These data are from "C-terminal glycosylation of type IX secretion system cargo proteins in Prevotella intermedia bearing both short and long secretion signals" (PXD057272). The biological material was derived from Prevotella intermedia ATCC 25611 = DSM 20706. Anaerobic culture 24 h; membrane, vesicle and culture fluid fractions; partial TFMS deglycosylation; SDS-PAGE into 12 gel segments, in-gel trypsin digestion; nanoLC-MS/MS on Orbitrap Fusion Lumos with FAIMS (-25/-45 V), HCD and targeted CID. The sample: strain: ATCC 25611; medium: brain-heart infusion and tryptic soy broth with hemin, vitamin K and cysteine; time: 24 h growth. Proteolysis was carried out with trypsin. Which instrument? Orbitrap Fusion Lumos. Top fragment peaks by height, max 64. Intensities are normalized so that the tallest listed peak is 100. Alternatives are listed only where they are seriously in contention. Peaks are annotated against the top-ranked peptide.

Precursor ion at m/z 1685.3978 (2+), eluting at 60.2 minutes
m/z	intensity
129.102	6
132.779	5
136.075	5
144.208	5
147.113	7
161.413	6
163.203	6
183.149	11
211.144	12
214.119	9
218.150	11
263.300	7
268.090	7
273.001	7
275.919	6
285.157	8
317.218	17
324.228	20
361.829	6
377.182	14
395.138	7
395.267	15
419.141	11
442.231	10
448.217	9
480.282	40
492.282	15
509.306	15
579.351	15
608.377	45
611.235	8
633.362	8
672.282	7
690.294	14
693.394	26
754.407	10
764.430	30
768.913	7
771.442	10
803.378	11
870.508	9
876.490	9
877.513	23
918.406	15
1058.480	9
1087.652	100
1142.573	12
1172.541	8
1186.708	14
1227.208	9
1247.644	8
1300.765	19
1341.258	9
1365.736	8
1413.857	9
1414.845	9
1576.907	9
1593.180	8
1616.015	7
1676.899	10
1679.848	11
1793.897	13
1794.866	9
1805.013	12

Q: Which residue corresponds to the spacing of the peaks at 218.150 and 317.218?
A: Measured gap 99.068 versus residue mass 99.068: a match to valine (V).

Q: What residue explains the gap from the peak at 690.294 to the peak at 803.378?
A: The gap comes to 113.084. The residue that fits is leucine or isoleucine (L/I), residue mass 113.084.

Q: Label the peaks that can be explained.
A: y1 +K (147.113), y2 +A (218.150), y3 +V (317.218), y4 +Y (480.282), y5 +V (579.351), y6 +N (693.394), y7 +A (764.430), y8 +L (877.513), y10 +PI (1087.652), y12 +NV (1300.765), y13 +I (1413.857), y14 +Y (1576.907), y16 +LD (1805.013), b7 (690.294), b8 +I (803.378), b9 +D (918.406), b17 (1793.897), y1-H2O (129.102), b5-H2O (442.231), b7-H2O (672.282), internal PI-CO (183.149), internal PI (211.144), internal NV (214.119), internal ANV (285.157), internal PIL (324.228), internal NVY (377.182), internal PILA (395.267), internal STDD (419.141), internal ANVY (448.217), internal PILAN (509.306), internal PILANV (608.377), immonium Y (136.075)

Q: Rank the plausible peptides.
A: TGISTDDIDGTLTFKLDYINVPILANVYVAK - near certain

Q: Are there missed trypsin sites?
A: The sequence shows 1: after K15.

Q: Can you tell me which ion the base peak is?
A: The peak at m/z 1087.652 is y10: the last 10 residues (PILANVYVAK), charge 1+.

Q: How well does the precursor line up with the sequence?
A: The error is +1.6 ppm, given a calculated m/z of 1685.3950.